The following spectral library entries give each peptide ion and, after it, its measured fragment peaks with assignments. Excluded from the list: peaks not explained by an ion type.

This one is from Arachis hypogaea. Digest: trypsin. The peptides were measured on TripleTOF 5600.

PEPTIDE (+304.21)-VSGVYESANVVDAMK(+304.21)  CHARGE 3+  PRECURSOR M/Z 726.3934
(136.075 100%)(immonium Y)  (404.275 41%)(b1+)  (451.312 64%)(y1+)  (548.334 39%)(b3+)  (582.361 27%)(y2+)
(647.404 54%)(b4+)  (653.386 19%)(y3+)  (768.411 28%)(y4+)  (810.464 26%)(b5+)  (939.518 16%)(b6+)
Probability: 99%

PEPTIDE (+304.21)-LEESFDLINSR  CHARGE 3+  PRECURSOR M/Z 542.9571
(102.055 26%)(immonium E)  (158.091 14%)(y1-NH3+)  (175.117 42%)(y1+)  (262.148 20%)(y2+)  (359.169 31%)(y3-NH3+)
(376.194 79%)(y3+)  (390.309 18%)(a1+)  (418.290 100%)(b1+)  (489.273 81%)(y4+)  (519.343 14%)(a2+)
(547.336 84%)(b2+)  (602.360 86%)(y5+)  (676.387 48%)(b3+)  (699.379 22%)(y6-H2O+)  (717.385 71%)(y6+)
(745.409 23%)(b4-H2O+)  (763.395 16%)(b4+)  (864.460 21%)(y7+)  (933.489 16%)(y8-H2O+)  (951.508 18%)(y8+)
(1025.484 25%)(b6+)
Probability: 99%

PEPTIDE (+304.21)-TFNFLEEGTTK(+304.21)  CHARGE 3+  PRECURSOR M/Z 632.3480
(241.083 5%)(internal EE-H2O)  (243.134 4%)(internal LE)  (259.093 7%)(internal EE)  (262.118 4%)(internal FN)  (305.210 13%)(intact tag)
(406.260 20%)(b1+)  (451.316 49%)(y1+)  (525.331 5%)(a2+)  (535.319 7%)(b2-H2O+)  (552.365 23%)(y2+)
(553.327 14%)(b2+)  (639.375 4%)(a3+)  (653.420 6%)(y3+)  (667.371 100%)(b3+)  (692.414 4%)(y4-H2O+)
(710.427 15%)(y4+)  (786.447 21%)(a4+)  (814.435 59%)(b4+)  (821.455 4%)(y5-H2O+)  (899.523 4%)(a5+)
(927.536 6%)(b5+)  (950.504 4%)(y6-H2O+)  (968.503 3%)(y6+)  (1056.581 6%)(b6+)
Probability: 99%

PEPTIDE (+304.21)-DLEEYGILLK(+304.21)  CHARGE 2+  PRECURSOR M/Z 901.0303
(420.237 100%)(b1+)  (564.393 42%)(y2+)  (662.369 61%)(b3+)  (763.411 22%)(a4+)  (791.399 32%)(b4+)
(847.587 21%)(y5+)  (954.479 23%)(b5+)  (1011.491 48%)(b6+)  (1124.579 28%)(b7+)  (1139.701 23%)(y7+)
(1268.729 20%)(y8+)
Probability: 99%

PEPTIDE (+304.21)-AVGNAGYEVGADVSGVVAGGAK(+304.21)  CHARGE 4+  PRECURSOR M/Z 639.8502
(136.075 70%)(immonium Y)  (244.094 16%)(internal GAD)  (343.158 19%)(internal VGAD)  (376.254 27%)(b1+)  (451.311 100%)(y1+)
(475.315 40%)(b2+)  (522.361 20%)(y2+)  (579.372 18%)(y3+)  (636.398 56%)(y4+)  (646.386 32%)(b4+)
(707.440 34%)(y5+)  (717.417 19%)(b5+)  (774.439 45%)(b6+)  (806.503 29%)(y6+)  (937.494 18%)(b7+)
(1066.535 32%)(b8+)
Probability: 99%